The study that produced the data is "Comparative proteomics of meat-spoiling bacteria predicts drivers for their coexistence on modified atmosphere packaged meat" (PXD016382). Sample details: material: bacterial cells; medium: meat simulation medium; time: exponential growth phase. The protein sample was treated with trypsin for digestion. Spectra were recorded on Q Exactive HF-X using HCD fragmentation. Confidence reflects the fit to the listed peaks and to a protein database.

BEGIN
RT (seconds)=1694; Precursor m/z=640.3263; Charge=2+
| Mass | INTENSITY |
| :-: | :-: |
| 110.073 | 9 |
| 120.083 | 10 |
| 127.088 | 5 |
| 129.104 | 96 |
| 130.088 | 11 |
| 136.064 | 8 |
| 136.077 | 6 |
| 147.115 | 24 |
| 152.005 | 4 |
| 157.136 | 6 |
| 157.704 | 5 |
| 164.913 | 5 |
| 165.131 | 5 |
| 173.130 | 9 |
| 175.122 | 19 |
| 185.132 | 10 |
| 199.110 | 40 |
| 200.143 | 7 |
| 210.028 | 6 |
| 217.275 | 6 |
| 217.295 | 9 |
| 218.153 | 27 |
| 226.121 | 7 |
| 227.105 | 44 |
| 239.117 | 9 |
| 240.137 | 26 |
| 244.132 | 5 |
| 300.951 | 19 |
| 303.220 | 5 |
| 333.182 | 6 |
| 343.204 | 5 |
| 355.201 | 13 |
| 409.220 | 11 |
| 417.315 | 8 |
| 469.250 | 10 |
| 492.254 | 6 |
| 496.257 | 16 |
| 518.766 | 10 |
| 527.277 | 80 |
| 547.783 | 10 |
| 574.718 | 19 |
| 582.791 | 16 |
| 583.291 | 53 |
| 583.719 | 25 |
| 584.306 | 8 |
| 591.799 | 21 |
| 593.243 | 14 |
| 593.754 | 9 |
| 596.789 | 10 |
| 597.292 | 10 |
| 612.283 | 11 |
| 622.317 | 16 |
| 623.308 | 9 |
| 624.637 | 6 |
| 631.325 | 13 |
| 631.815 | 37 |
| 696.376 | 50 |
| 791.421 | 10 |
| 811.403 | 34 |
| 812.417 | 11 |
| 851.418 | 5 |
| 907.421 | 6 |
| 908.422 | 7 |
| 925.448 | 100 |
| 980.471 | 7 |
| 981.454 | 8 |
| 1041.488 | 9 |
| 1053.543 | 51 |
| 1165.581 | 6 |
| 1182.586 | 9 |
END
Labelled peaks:
| m/z | ion |
|---|---|
| 175.122 | y1 |
| 409.220 | y3 |
| 496.257 | y4 |
| 583.291 | y5 |
| 696.376 | y6 |
| 811.403 | y7 |
| 925.448 | y8 |
| 1053.543 | y9 |
| 527.277 | y9²⁺ |
| 1182.586 | y10 |
| 591.799 | y10²⁺ |
| 227.105 | b2 |
| 355.201 | b3 |
| 469.250 | b4 |
| 908.422 | y8-NH3 |
| 518.766 | y9-NH3²⁺ |
| 582.791 | y10-H2O²⁺ |
| 199.110 | a2 |
| 631.325 | p-H2O²⁺ |
| 631.815 | p-NH3²⁺ |
| 136.077 | imm(Y) |
First choice: PEKNDLSSAYR (prob. 99%)
PTMs: none | Elemental formula: C54H86N16O20 | Calculated monoisotopic mass: 1278.6204 Da | Share of listed intensity explained: 53% | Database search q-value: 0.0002 | Residues whose order the peaks leave open: A9-Y10